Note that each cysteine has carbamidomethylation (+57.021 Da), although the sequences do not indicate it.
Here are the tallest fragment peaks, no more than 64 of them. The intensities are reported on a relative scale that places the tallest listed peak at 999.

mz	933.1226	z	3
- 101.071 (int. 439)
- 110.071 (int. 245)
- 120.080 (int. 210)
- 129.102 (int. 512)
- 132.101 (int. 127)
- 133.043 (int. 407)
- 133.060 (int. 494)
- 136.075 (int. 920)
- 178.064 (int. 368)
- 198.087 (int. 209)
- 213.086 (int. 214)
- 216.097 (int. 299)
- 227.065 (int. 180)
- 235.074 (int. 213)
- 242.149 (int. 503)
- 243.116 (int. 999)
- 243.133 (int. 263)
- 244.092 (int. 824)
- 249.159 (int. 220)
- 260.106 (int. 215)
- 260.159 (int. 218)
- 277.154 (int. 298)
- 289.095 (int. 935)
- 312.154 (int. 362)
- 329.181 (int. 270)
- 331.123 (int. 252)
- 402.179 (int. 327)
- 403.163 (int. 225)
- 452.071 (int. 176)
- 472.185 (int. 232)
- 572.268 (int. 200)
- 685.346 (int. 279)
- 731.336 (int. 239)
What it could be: {"DQSQLLYLVCQLYQGEKPDVCQL": "highly likely, 90%"}
Modified residues: only the fixed ones
Formula: C122H193N31O40S2
Theoretical neutral mass: 2796.3463 Da
Share of listed intensity explained: 55%
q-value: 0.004
Source protein: Gamma-interferon-inducible lysosomal thiol reductase (IFI30, F7BN14)
Location: 213-235
Protein's organism: Equus caballus
Neutral mass: 2796.346 Da
Specificity: one end was not made by the enzyme
Order not shown by the fragments: D1-Q2, Q4-L5, Y7-K17, P18-C21
Peak identities:
* 101.071 = imm. Q
* 132.101 = y1
* 133.043 = imm. C(cam)
* 136.075 = imm. Y
* 216.097 = a2
* 227.065 = b2-NH3
* 242.149 = y2-H2O
* 243.133 = y2-NH3
* 244.092 = b2
* 260.159 = y2
* 312.154 = int(PDV)
* 329.181 = int(SQL)
* 331.123 = b3
* 402.179 = y3-H2O
* 403.163 = y3-NH3
* 472.185 = int(PDVC)
* 572.268 = b5
* 685.346 = b6
* 731.336 = y6

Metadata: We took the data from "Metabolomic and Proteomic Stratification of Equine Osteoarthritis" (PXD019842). Source organism: Equus caballus. The proteins were cleaved with trypsin. Acquisition instrument: Q Exactive.